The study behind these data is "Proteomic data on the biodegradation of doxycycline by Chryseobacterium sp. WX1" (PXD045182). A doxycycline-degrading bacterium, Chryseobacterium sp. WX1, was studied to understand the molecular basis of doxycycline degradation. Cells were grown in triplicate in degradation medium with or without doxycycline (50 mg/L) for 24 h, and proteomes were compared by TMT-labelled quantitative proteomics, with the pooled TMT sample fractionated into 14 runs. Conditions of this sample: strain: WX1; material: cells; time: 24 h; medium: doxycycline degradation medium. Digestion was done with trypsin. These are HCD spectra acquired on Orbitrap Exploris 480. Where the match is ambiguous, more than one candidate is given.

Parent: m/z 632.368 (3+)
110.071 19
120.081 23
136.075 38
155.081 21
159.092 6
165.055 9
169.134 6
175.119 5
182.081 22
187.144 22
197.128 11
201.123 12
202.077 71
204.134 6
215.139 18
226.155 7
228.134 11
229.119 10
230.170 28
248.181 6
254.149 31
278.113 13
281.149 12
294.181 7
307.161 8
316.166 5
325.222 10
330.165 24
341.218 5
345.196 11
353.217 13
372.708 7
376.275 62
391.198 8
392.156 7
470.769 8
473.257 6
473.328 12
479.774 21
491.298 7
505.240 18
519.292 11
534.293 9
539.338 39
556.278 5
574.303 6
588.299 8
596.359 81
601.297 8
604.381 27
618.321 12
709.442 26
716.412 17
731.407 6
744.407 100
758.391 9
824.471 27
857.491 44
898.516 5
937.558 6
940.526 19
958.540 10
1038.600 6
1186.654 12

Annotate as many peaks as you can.
376.28 -> y1 +K[TMT6plex], 539.34 -> y2 +Y, 596.36 -> y3 +G, 709.44 -> y4 +L, 824.47 -> y5 +D, 937.56 -> y6 +L, 1038.60 -> y7 +T, 345.20 -> b1 +[TMT6plex]-D, 473.26 -> b2 +Q, 574.30 -> b3 +T, 744.41 -> b5 +GL, 857.49 -> b6 +I, 958.54 -> b7 +T, 1186.65 -> b9 +LD, 940.53 -> b7-H2O, 716.41 -> a5, 187.14 -> int IT-CO, 197.13 -> int IT-H2O, 201.12 -> int LD-CO, 215.14 -> int IT, 229.12 -> int LD, 330.17 -> int TLD, 136.08 -> Y immonium, 230.17 -> intact tag

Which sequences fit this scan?
[TMT6plex]-DQTGLITLDLGYK[TMT6plex] [99%]